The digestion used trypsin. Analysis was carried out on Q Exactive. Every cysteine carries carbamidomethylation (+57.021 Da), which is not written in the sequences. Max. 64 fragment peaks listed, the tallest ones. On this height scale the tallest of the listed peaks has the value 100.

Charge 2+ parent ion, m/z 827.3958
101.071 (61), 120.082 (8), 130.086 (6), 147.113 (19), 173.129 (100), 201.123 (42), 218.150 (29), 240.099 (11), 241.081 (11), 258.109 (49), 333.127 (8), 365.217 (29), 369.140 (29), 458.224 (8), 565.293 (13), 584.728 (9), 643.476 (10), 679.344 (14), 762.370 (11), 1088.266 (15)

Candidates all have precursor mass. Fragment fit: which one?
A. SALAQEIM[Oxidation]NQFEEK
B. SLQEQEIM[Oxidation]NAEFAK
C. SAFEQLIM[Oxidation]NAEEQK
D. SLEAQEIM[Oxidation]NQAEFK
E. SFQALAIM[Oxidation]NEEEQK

Option: B; peptide: SLQEQEIM[Oxidation]NAEFAK. b and y ions matched to peaks: 1 for A, 7 for B, 1 for C, 2 for D and 1 for E.

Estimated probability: 99%
Ions assigned: 101.071: immonium Q | 120.082: immonium F | 130.086: y1-NH3 | 147.113: y1 | 173.129: a2 | 201.123: b2 | 218.150: y2 | 240.099: int. QE-H2O | 258.109: int. QE | 365.217: y3 | 458.224: b4 | 565.293: y5 | 679.344: y6